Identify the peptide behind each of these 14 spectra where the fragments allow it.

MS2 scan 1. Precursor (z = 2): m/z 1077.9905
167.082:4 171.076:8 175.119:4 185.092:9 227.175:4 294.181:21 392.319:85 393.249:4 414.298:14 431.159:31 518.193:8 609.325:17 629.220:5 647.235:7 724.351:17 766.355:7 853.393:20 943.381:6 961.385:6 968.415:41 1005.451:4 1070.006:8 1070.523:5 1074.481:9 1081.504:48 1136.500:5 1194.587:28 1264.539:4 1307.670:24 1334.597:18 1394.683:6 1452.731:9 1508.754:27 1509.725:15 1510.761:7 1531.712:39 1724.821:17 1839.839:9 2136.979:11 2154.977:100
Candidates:
1. PSMDSEGGSLLLDEDSEVFK (almost certain)
Chemical formula: C91H143N21O37S
Share of listed intensity explained: 65%
Bonds covered: 14 of 19
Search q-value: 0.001
Ion assignments: 2154.977 is parent; 1081.504 is y(9); 968.415 is y(8); 431.159 is b(4); 1194.587 is y(10); 1508.754 is y(14); 1307.670 is y(11); 294.181 is y(2); 853.393 is y(7); 1724.821 is y(16); 724.351 is y(6); 609.325 is y(5); 185.092 is b(2); 1074.481 is b(11); 1839.839 is y(17); 518.193 is b(5); 647.235 is b(6); 943.381 is b(10)-H2O; 961.385 is b(10); 629.220 is b(6)-H2O; 167.082 is b(2)-H2O; 227.175 is int. LL; 393.249 is y(3)

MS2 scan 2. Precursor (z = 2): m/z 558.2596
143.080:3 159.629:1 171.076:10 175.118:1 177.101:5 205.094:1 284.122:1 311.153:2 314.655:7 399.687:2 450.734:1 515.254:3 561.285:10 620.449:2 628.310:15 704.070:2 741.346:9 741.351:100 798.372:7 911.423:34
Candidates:
1. GFP[Oxidation]GP[Oxidation]P[Oxidation]GP[Oxidation]P[Oxidation]GR (more likely than not)
Ion assignments: 741.351 is y(7); 911.423 is y(9); 628.310 is y(6); 171.076 is int. P[Oxidation]G; 314.655 is y(6)^2; 798.372 is y(8); 177.101 is a(2); 143.080 is int. P[Oxidation]G-CO; 515.254 is y(5); 399.687 is y(8)^2; 284.122 is int. P[Oxidation]GP[Oxidation]; 205.094 is b(2); 175.118 is y(1)

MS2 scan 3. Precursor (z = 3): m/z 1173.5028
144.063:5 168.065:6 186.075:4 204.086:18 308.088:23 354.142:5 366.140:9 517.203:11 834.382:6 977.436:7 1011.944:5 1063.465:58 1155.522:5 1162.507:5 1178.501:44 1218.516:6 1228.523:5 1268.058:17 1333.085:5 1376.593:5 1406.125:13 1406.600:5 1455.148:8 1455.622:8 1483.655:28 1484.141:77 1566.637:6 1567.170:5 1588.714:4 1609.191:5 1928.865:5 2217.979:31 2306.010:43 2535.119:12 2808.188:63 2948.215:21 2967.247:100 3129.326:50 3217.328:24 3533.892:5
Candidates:
1. GGSTSYGTGSETESPRNPSSAGSWN[Deamidated]SGSSGPGSTGNR (about even)
Ion assignments: 2967.247 is b(32)-H2O; 1484.141 is b(32)-H2O^2; 2808.188 is y(29); 1063.465 is y(12); 3129.326 is y(32); 1178.501 is y(13); 2217.979 is y(23); 1483.655 is y(31)^2; 2948.215 is y(31)-H2O; 1268.058 is y(26)^2; 2535.119 is y(26); 1455.622 is b(31)-H2O^2; 1455.148 is y(30)^2; 1162.507 is b(24)-NH3^2; 1228.523 is b(25)^2

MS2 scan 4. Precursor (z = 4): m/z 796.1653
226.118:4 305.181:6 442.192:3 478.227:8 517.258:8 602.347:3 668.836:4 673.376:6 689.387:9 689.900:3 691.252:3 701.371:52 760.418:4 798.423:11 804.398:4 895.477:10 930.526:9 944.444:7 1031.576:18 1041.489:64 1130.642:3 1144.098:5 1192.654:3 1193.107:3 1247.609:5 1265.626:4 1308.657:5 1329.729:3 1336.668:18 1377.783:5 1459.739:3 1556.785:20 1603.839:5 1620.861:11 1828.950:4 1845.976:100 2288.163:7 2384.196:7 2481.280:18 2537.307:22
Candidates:
1. TARPFGAPPPADSAPQQN[Deamidated]GQPLRPLVPDASK (highly likely)
Chemical formula: C140H221N41O44
Share of listed intensity explained: 62%
Bonds covered: 9 of 30
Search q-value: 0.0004
Ion assignments: 1845.976 is y(17); 701.371 is b(7); 1336.668 is b(14); 2481.280 is y(24); 798.423 is b(8); 1620.861 is y(15); 895.477 is b(9); 689.387 is y(13)^2; 517.258 is y(5); 478.227 is int. PPPAD; 2384.196 is y(23); 305.181 is y(3); 673.376 is a(7); 1377.783 is y(13); 1603.839 is y(15)-NH3; 1144.098 is y(22)^2; 1247.609 is b(13)-H2O; 226.118 is int. PQ; 1828.950 is y(17)-NH3; 668.836 is b(14)^2; 1265.626 is b(13); 442.192 is int. PADSA

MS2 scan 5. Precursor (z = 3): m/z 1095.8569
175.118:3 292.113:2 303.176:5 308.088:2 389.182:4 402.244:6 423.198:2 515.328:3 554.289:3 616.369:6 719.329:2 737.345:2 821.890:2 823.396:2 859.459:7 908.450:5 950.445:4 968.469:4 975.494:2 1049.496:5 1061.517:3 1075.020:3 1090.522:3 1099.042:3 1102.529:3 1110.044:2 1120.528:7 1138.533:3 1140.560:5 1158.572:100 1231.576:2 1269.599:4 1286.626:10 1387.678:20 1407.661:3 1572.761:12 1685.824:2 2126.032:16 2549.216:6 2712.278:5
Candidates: not identified

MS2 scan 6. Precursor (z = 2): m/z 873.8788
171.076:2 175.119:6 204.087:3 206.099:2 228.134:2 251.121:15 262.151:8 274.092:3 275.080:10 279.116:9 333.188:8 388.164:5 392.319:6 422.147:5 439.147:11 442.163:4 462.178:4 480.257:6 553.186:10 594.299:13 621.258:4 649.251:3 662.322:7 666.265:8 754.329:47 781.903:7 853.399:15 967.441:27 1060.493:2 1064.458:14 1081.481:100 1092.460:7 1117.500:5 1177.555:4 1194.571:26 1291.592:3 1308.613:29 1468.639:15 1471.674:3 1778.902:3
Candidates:
1. MFC[Carbamidomethyl]NINNVC[Carbamidomethyl]NFASR (almost certain)
Chemical formula: C72H111N23O22S3
Share of listed intensity explained: 84%
Bonds covered: 12 of 13
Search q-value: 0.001
Ion assignments: 1081.481 is y(9); 754.329 is y(6); 1308.613 is y(11); 967.441 is y(8); 1194.571 is y(10); 853.399 is y(7); 1468.639 is y(12); 251.121 is a(2); 1064.458 is y(9)-NH3; 594.299 is y(5); 439.147 is b(3); 275.080 is int. C[Carbamidomethyl]N; 553.186 is b(4); 279.116 is b(2); 333.188 is y(3); 262.151 is y(2); 175.119 is y(1); 480.257 is y(4); 422.147 is int. FC[Carbamidomethyl]N; 388.164 is int. C[Carbamidomethyl]NI; 649.251 is b(5)-NH3; 1291.592 is y(11)-NH3; 228.134 is int. NI

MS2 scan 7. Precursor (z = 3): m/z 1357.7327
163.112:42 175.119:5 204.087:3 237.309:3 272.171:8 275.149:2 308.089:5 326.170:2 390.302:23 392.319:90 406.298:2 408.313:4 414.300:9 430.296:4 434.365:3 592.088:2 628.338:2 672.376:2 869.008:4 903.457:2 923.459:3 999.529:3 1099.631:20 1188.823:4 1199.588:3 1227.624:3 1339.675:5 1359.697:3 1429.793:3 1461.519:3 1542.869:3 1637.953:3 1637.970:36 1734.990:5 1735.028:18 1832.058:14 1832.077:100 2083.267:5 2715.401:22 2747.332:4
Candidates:
1. FQPEVVDALEVPLGDYTLYSPPPPAGGAILSFILNVLR as its M+3 isotope (about even)
Ion assignments: 1832.077 is y(18); 1637.970 is y(16); 1735.028 is y(17); 175.119 is y(1); 1227.624 is b(11); 326.170 is int. PEV

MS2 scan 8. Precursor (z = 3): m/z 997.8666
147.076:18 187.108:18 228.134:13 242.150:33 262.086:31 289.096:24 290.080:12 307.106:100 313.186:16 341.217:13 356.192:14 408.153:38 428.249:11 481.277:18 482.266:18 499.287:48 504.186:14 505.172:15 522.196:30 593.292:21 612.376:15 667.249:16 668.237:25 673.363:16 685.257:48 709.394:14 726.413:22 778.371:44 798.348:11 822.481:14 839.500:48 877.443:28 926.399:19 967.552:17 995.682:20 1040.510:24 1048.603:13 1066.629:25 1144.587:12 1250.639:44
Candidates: unknown

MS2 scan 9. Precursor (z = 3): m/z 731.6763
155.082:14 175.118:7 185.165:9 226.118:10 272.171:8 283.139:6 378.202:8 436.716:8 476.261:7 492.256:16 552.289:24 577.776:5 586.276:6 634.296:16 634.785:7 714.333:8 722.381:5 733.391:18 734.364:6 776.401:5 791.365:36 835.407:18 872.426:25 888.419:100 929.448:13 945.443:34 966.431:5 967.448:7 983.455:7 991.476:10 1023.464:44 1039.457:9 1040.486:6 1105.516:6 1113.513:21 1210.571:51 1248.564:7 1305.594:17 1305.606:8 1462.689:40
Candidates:
1. RGPP[Oxidation]GAPGEMGPQGPP[Oxidation]GEP[Oxidation]GFR (less likely)
Ion assignments: 888.419 is y(8); 1023.464 is b(11); 791.365 is y(7); 945.443 is y(9); 552.289 is b(6); 835.407 is b(9); 492.256 is y(4); 155.082 is int. GP; 226.118 is int. PQ; 1305.606 is b(14); 1248.564 is b(13); 175.118 is y(1); 283.139 is int. GPQ; 966.431 is b(10)

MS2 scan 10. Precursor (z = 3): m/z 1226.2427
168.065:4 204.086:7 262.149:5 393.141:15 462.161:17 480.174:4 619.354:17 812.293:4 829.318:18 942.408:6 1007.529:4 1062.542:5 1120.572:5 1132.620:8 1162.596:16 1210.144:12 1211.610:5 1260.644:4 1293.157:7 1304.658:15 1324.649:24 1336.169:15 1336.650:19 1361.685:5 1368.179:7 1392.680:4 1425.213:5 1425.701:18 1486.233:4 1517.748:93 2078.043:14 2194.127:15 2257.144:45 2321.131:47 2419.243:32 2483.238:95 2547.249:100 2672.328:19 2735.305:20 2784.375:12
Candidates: no reliable match

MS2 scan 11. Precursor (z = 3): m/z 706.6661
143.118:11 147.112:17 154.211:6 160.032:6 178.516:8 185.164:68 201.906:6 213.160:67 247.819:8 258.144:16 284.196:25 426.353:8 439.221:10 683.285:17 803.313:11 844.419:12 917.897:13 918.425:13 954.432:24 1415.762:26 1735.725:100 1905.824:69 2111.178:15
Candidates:
1. VLAVNQENEH[Carbamidomethyl]LMEDYEK (less likely)
2. VLAVNQENEHLM[Carbamidomethyl]EDYEK (less likely)
Too few site-determining ions to place the modification firmly.
Ion assignments (first sequence): 1735.725 is y(13); 1905.824 is y(15); 185.164 is a(2); 213.160 is b(2); 284.196 is b(3); 147.112 is y(1); 683.285 is y(5); 258.144 is y(2)-H2O; 917.897 is y(14)^2; 439.221 is y(3)

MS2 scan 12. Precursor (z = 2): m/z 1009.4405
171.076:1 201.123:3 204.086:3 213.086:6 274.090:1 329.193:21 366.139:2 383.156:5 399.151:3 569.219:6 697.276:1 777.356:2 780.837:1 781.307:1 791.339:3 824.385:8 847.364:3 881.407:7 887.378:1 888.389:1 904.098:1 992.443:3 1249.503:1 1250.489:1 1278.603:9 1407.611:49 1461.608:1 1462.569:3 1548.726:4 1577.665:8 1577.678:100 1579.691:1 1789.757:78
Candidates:
1. DIPDP[Oxidation]GP[Oxidation]P[Oxidation]GDQGPP[Oxidation]GP[Oxidation]DGPR (less likely)
2. DIPDP[Oxidation]GP[Oxidation]P[Oxidation]GDQGP[Oxidation]P[Oxidation]GPDGPR (less likely)
Too few site-determining ions to place the modification firmly.
Ion assignments (first sequence): 1577.678 is y(16); 1789.757 is y(18); 1407.611 is y(14); 329.193 is y(3); 824.385 is y(8); 881.407 is y(9); 569.219 is int. P[Oxidation]GP[Oxidation]P[Oxidation]GD; 213.086 is int. PD; 383.156 is int. PDP[Oxidation]G; 201.123 is a(2); 992.443 is y(10)-NH3; 399.151 is int. DP[Oxidation]GP[Oxidation]; 171.076 is int. P[Oxidation]G; 1461.608 is b(15)

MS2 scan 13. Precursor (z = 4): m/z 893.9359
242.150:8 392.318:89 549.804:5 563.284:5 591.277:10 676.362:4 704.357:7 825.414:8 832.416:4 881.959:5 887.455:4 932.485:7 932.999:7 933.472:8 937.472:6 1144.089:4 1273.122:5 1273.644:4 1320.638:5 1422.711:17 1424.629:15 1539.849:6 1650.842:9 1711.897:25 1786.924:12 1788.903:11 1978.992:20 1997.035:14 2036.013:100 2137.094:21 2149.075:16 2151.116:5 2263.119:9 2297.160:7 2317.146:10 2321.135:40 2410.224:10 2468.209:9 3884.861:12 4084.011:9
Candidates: not identified

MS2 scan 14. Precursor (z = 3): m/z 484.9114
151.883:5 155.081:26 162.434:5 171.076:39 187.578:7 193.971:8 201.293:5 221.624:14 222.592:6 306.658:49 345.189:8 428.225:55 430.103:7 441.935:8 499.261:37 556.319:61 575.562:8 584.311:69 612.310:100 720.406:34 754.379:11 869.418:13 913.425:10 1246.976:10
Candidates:
1. RGVDGVP[Oxidation]GSP[Oxidation]GPP[Oxidation]GR (more likely than not)
Ion assignments: 612.310 is y(6); 584.311 is b(6); 556.319 is a(6); 428.225 is b(4); 306.658 is y(6)^2; 171.076 is int. P[Oxidation]G; 499.261 is y(5); 155.081 is int. GP; 221.624 is y(4)^2; 869.418 is y(9); 754.379 is b(8); 345.189 is y(3)

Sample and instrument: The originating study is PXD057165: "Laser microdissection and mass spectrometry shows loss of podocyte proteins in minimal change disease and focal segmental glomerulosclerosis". The sample originates from Homo sapiens. The enzyme used for digestion was trypsin. The instrument in this experiment was Q Exactive.